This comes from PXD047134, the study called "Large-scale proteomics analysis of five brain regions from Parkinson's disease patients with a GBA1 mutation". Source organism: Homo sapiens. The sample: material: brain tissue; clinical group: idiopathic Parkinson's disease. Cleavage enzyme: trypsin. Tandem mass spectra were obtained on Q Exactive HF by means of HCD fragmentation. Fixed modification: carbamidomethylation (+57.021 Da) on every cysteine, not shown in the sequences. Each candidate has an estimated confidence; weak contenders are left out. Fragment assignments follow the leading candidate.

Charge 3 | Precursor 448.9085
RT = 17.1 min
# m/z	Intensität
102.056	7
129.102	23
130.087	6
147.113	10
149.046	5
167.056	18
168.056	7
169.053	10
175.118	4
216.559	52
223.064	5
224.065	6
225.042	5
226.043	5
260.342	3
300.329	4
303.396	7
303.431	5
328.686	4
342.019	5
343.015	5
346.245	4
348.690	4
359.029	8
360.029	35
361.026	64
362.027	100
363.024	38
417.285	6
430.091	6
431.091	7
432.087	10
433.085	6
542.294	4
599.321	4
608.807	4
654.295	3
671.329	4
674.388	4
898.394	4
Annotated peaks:
* 147.113 = y1
* 346.245 = y3
* 417.285 = y4
* 674.388 = y6
* 608.807 = y12 2+
* 542.294 = b6
* 671.329 = b7
* 129.102 = y1-H2O
* 130.087 = y1-NH3
* 328.686 = y6-H2O 2+
* 102.056 = imm E
Possible identities:
1. KVEGAGEEQAAKK (90%)
PTMs: none
Calculated mass: 1343.7045 Da
Explained intensity: 15%
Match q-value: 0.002
Taxon: Homo sapiens
Precursor neutral mass: 1343.704 Da
Order not shown by the fragments: V2-G6, E8-Q9, A11-K12